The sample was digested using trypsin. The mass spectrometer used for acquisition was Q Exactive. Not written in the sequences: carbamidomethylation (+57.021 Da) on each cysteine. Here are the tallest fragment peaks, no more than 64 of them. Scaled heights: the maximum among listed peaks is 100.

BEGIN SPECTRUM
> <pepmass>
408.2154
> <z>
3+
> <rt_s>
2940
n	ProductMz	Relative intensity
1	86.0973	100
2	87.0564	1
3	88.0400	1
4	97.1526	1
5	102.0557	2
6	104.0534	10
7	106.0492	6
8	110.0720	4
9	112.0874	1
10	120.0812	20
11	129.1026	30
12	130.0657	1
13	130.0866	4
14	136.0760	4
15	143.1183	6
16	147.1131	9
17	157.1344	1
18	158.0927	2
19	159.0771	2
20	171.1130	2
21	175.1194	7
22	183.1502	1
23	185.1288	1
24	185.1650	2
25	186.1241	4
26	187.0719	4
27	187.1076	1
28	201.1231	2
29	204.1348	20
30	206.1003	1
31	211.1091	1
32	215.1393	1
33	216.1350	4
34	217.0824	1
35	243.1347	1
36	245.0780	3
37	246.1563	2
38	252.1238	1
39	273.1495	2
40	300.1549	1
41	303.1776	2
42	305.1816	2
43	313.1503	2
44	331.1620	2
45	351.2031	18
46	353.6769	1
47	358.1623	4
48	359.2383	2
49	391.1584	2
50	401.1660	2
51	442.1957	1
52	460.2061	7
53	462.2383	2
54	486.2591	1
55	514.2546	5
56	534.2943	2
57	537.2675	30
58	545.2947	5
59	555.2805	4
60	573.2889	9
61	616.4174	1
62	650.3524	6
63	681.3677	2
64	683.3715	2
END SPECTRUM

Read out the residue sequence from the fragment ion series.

Since the precursor at m/z 408.2154 has charge 3+, its neutral mass is 1221.624 Da.

Here is the y series, read from the C-terminus and starting from water plus a proton (19.018):
y1 147.1131: +128.0953 = K
y2 204.1348: +57.0217 = G
y3 351.2031: +147.0683 = F
y(n) 537.2675: +186.0644 = a gap that could be W, or A + D, or E + G
y(n) 650.3524: +113.0849 = L/I
Last y ion to MH+: 572.28 = a gap that this step does not resolve

Starting from a proton (1.007), the b series reads from the N-terminus:
b2 216.1350: +215.1277 = a gap that could be K + S
b3 331.1620: +115.0270 = D
b4 460.2061: +129.0441 = E
b5 573.2889: +113.0828 = L/I

Reading, N- to C-terminus: [gap 215.1277]DELL[gap 186.0644]FGK (unresolved stretches are given as masses). L is written for L/I.

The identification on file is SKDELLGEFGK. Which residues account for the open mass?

215.1277 Da is SK, whose residues add up to 215.127.
186.0644 Da is GE, whose residues add up to 186.064.
Whole peptide: calculated 1221.624 Da, measured 1221.624.

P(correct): 99%
Peak identities: 86.0973 Imm-L/I | 88.0400 Imm-D | 102.0557 Imm-E | 120.0812 Imm-F | 129.1026 y1-H2O | 130.0866 y1-NH3 | 143.1183 LG-CO internal | 147.1131 y1 | 159.0771 GE-CO internal | 171.1130 LG internal | 186.1241 y2-H2O | 187.0719 GE internal | 187.1076 y2-NH3 | 204.1348 y2 | 215.1393 EL-CO internal | 216.1350 b2 | 217.0824 DE-CO internal | 243.1347 EL internal | 245.0780 DE internal | 300.1549 LGE internal | 313.1503 b3-H2O | 331.1620 b3 | 351.2031 y3 | 358.1623 DEL internal | 442.1957 b4-H2O | 460.2061 b4 | 462.2383 y4-H2O | 486.2591 KDEL internal | 537.2675 y5 | 545.2947 a5 | 555.2805 b5-H2O | 573.2889 b5 | 650.3524 y6